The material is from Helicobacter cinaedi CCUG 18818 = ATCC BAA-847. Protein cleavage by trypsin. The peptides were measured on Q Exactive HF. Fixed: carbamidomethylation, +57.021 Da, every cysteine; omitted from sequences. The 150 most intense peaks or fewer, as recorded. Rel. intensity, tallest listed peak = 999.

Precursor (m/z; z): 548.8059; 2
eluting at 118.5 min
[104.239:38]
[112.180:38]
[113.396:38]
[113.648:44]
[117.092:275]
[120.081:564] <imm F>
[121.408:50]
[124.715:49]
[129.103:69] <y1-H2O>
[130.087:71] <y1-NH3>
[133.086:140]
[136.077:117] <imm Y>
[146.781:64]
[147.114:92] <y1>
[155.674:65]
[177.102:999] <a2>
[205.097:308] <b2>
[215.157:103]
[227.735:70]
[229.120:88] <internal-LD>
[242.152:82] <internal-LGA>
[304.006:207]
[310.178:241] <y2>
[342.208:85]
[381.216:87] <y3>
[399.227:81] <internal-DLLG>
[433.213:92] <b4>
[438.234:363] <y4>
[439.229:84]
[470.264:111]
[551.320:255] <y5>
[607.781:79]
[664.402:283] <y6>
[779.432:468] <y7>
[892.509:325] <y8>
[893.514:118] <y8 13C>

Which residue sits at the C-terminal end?
The residue is lysine (K).

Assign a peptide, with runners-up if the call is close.
- GFLDLLGAYK: 99%